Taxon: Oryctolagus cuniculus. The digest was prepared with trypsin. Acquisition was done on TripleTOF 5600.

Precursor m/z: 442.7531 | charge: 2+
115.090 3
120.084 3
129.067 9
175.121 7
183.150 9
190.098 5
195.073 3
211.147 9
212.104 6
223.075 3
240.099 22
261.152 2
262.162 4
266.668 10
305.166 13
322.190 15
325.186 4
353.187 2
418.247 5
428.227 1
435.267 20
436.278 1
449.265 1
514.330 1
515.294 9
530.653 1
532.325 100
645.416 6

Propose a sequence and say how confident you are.
- (pyro)-QQIPIFR (confident, 99%)

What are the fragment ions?
120.08 -> imm F; 175.12 -> y(1); 183.15 -> int IP-CO; 211.15 -> int IP; 212.10 -> a(2); 223.08 -> b(2)-NH3; 240.10 -> b(2); 266.67 -> y(4)^2+; 305.17 -> y(2)-NH3; 322.19 -> y(2); 325.19 -> a(3); 353.19 -> b(3); 418.25 -> y(3)-NH3; 435.27 -> y(3); 515.29 -> y(4)-NH3; 532.33 -> y(4); 645.42 -> y(5)